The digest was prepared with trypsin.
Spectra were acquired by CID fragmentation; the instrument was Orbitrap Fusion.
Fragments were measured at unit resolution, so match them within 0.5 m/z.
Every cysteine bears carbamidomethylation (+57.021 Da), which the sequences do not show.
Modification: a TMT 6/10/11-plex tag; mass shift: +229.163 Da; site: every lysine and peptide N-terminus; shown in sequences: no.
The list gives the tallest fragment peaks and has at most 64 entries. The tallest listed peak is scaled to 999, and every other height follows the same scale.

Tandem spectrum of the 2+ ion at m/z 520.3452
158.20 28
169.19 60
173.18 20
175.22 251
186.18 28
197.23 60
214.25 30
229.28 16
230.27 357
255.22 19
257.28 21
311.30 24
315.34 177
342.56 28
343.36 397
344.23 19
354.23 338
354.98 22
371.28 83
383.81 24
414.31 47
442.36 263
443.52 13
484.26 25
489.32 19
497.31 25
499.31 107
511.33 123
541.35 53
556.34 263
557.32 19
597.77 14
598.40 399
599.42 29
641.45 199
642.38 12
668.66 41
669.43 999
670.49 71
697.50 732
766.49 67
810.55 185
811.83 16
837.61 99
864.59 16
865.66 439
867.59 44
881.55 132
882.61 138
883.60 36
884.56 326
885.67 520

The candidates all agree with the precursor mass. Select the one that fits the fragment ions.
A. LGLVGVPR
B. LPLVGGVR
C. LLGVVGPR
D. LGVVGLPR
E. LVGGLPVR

E, that is, LVGGLPVR. Matches (b and y ions) = 7 for A, 5 for B, 5 for C, 8 for D and 13 for E.

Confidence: very strong, 99%
Explained peaks: y1-NH3 (158.20) | y1 (175.22) | y2-NH3 (257.28) | a1 (315.34) | b1 (343.36) | y3-NH3 (354.23) | y3 (371.28) | a2 (414.31) | b2 (442.36) | b2 M+1 (443.52) | y4 (484.26) | b3 (499.31) | precursor-H2O 2+ (511.33) | y5 (541.35) | b4 (556.34) | b4 M+1 (557.32) | y6 (598.40) | y6 M+1 (599.42) | a5 (641.45) | b5 (669.43) | b5 M+1 (670.49) | y7 (697.50) | b6 (766.49) | a7 (837.61) | b7 (865.66)